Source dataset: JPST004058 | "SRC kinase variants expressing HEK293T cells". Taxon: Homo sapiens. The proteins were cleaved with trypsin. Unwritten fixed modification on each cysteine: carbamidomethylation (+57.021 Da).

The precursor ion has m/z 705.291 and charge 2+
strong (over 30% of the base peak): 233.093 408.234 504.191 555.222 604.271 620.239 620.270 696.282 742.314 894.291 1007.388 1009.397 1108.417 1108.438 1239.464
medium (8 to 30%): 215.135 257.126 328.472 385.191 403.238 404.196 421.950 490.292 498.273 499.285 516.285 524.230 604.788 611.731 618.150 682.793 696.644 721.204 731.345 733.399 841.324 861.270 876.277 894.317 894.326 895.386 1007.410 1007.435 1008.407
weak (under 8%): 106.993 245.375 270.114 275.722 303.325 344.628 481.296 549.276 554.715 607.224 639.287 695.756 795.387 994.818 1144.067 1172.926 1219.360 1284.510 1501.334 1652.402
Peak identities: 894.291 is y_6, 1007.388 is y_7 +I, 504.191 is y_7^2, 1108.417 is y_8 +T, 554.715 is y_8^2, 1239.464 is y_9 +M, 620.239 is y_9^2, 516.285 is b_5, 876.277 is y_6-H2O, 611.731 is y_9-NH3^2, 385.191 is b_4-H2O, 498.273 is b_5-H2O, 696.282 is p-H2O^2
Assignment: GLMTIY[Phospho]EDEMK
Probability correct: 0.90
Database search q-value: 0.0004
Source protein: Ubiquitin carboxyl-terminal hydrolase 53 (USP53, Q70EK8)
Residues: 637-647